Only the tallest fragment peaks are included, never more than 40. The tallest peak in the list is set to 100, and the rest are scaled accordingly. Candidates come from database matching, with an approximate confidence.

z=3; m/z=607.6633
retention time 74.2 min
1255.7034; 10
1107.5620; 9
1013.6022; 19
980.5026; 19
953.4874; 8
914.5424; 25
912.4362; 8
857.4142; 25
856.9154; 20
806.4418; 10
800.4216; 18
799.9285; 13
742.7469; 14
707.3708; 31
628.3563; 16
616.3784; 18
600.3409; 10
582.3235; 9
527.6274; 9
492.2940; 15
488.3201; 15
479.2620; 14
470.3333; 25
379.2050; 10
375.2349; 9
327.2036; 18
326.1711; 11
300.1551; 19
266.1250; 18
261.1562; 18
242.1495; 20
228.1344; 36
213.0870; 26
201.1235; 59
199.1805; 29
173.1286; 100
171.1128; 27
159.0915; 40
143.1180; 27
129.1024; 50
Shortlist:
#1 VQVVSSLQSSVVEAFNK	0.99
Monoisotopic mass: 1819.9680 Da
Precursor mass error: +0.1 ppm
Share of listed intensity explained: 24%
Bond coverage: 8 of 16
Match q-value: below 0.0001
Measured neutral mass: 1819.968 Da
Matched peaks:
261.1562  y2+
479.2620  y4+
707.3708  y6+
806.4418  y7+
980.5026  y9+
228.1344  b2+
327.2036  b3+
600.3409  b6+
129.1024  y1-H2O+
582.3235  b6-H2O+
Probable co-eluting peptide: HQLLPLVADRAGGDPGPLQLLSR (4+, m/z 606.59): b2+ 266.1250, y3+ 375.2349, y4+ 488.3201, b4+ 492.2940, y5+ 616.3784

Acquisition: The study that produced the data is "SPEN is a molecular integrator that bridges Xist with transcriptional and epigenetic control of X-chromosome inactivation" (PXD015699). The sample comes from Mus musculus. Recorded for this sample: material: nuclear extract; extract: GFP-trap immunoprecipitate. The digesting enzyme was trypsin. How were the spectra acquired? On Q Exactive HF-X, using HCD.